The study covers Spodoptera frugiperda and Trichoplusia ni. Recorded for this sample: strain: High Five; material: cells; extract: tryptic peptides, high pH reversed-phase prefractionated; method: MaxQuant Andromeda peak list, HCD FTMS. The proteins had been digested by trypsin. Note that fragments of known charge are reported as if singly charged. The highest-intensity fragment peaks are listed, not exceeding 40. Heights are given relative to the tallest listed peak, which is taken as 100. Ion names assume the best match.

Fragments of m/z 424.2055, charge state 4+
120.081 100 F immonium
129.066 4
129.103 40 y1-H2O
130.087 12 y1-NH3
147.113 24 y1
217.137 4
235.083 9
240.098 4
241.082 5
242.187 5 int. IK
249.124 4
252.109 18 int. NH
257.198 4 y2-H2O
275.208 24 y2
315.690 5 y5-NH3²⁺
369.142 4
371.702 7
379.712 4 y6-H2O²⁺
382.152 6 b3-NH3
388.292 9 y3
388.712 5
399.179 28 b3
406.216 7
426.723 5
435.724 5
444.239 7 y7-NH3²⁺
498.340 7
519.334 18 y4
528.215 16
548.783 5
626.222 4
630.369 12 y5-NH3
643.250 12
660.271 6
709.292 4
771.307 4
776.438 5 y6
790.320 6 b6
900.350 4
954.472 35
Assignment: FNHFEDQEQMIKK
Match probability: 99%
Modified residues: none
Elemental formula: C75H112N20O23S
Precursor error: -0.1 ppm
Explained intensity: 67%
Backbone bonds with an ion: 7 of 12
Protein's organism: Trichoplusia ni
Order not fixed by the main ion series: F1-H3, F4-D6, E8-Q9